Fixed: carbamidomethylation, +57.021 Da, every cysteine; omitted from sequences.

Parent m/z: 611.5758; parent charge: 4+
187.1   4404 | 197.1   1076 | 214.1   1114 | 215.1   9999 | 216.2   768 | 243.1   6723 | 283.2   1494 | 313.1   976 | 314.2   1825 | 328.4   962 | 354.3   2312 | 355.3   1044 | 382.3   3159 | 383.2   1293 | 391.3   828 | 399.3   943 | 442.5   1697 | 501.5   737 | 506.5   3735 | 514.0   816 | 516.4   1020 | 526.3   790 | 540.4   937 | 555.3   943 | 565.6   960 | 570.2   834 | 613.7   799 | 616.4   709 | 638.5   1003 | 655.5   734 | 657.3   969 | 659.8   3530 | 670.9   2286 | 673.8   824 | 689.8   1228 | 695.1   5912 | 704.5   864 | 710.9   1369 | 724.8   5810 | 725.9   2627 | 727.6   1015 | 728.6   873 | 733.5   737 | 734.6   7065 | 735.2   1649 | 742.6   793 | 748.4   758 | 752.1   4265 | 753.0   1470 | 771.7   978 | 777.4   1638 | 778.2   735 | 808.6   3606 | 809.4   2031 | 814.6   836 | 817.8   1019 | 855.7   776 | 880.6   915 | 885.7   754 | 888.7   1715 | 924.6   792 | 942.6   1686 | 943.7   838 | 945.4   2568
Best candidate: LEALKEGGGSLAEYHAKATEQLK - very high, 99%
Elemental formula: C107H175N29O36
Precursor mass error: -0.6 ppm
Share of listed intensity explained: 39%
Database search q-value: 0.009
Residues the ladder does not order: L1-E2, L4-K5, E13-H15, A16-K23
Annotation: 215.1 [a2]; 243.1 [b2]; 314.2 [b3]; 501.5 [y13^3]; 555.3 [b5]; 659.8 [y11^2]; 695.1 [y12^2]; 734.6 [y21^3]; 742.6 [y13-H2O^2]; 855.7 [b9]; 880.6 [y17^2]; 888.7 [y8]; 924.6 [b10-H2O]; 942.6 [b10]; 943.7 [b10 M+1]; 945.4 [y18^2]

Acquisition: Sampled organism(s): Ovis aries. Conditions of this sample: strain: Ile-de-France; material: granulosa cells from preovulatory follicles; fraction: gel band 3. The proteins were cleaved with trypsin. MS/MS acquired on LTQ Orbitrap Velos. Fragment masses are of low resolution, good to about 0.5 m/z.